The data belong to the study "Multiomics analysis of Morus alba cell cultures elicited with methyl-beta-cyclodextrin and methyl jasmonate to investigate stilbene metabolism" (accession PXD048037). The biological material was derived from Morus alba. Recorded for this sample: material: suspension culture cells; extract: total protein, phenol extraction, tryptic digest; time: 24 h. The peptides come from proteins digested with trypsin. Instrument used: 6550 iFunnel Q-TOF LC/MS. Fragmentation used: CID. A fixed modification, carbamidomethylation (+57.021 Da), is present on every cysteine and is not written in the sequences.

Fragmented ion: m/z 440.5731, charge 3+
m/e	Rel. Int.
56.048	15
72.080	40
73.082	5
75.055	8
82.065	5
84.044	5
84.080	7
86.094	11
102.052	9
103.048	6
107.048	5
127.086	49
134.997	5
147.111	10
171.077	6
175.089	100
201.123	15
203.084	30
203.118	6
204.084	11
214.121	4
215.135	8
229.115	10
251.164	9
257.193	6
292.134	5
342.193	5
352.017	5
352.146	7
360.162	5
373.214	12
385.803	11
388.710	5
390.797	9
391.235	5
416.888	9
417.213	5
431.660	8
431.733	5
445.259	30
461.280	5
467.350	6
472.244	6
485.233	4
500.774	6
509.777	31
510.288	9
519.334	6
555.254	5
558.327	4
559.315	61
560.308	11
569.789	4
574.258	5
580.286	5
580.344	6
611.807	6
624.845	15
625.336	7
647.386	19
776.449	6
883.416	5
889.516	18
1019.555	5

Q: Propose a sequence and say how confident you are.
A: AMVELEGAPFKK (prob. 0.99)

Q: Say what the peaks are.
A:
175.089,a2
559.315,y10^2
72.080,imm V
509.777,y9^2
203.084,b2
445.259,y8^2
647.386,y6
889.516,y8
624.845,y11^2
201.123,int VE-CO
373.214,y10^3
86.094,imm L/I
229.115,int VE
147.111,y1
84.080,imm K-NH3
500.774,y9-H2O^2
519.334,y4
84.044,imm E-H2O